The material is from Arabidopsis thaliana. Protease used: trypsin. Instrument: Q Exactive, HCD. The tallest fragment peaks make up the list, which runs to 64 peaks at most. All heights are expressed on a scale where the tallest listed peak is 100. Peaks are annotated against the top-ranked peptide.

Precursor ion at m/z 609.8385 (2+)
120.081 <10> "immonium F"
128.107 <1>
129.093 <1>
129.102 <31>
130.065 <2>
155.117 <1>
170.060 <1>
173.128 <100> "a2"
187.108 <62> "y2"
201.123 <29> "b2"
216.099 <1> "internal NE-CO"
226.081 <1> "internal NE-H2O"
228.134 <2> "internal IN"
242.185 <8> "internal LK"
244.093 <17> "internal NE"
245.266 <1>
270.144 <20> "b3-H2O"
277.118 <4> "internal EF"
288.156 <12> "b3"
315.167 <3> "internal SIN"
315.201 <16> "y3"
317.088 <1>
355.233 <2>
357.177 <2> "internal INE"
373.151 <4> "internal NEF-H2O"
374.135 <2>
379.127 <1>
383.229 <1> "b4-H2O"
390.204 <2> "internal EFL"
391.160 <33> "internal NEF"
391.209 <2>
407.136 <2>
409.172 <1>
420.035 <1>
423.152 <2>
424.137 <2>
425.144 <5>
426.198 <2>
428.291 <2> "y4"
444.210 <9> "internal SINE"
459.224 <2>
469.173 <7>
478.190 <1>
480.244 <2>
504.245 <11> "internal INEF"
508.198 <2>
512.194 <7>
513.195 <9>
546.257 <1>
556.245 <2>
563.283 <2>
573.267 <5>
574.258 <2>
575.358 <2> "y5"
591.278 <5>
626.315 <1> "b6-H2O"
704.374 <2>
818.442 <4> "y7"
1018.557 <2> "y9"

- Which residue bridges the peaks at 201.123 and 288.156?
  It works out to 87.033, which fits serine (S) (residue mass 87.032).

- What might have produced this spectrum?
  SLSINEFLKPA
Match confidence: 0.99
Other contenders: none in contention